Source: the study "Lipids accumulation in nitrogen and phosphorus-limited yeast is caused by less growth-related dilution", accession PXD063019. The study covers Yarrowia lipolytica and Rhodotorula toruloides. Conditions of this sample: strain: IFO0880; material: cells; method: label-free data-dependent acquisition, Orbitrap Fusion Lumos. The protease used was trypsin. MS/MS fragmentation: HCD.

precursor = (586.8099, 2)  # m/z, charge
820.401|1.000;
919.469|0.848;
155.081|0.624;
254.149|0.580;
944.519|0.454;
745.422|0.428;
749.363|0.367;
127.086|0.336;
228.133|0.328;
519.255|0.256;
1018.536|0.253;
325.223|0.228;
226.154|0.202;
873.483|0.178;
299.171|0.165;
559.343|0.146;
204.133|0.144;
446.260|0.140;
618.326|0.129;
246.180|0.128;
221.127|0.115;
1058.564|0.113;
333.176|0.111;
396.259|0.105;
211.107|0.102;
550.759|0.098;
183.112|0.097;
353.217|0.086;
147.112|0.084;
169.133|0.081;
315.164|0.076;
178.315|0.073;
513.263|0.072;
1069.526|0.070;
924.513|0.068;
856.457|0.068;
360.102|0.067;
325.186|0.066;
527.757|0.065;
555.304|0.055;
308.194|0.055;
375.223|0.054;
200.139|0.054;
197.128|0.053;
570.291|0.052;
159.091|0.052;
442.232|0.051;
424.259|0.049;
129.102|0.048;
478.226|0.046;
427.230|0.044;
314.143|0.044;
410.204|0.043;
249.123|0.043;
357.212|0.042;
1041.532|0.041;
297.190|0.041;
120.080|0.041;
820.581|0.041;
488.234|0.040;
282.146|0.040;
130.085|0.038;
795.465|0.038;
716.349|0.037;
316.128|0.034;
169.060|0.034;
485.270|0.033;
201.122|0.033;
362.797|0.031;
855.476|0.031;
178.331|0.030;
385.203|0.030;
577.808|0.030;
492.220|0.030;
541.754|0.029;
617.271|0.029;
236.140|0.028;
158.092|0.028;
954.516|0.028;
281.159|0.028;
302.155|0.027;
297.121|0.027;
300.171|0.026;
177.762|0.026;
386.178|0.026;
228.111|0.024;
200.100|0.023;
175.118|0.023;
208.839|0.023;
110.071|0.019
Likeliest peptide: GPVVAMVWEGK
Reliability: firm, 99%
Modified residues: none
Formula: C54H85N13O14S
Monoisotopic mass: 1171.6060 Da
Bonds covered: 9 of 10
Annotation: 147.11 (y1) | 204.13 (y2) | 333.18 (y3) | 519.26 (y4) | 618.33 (y5) | 749.36 (y6) | 820.40 (y7) | 919.47 (y8) | 1018.54 (y9) | 155.08 (b2) | 254.15 (b3) | 353.22 (b4) | 129.10 (y1-H2O) | 130.09 (y1-NH3) | 315.16 (y3-H2O) | 236.14 (b3-H2O) | 127.09 (a2) | 226.15 (a3) | 325.22 (a4) | 577.81 (precursor-H2O++) | 169.13 (int(PV-CO)) | 197.13 (int(PV)) | 302.16 (int(VAM)) | 316.13 (int(WE)) | 488.23 (int(AMVW)) | 159.09 (immonium W)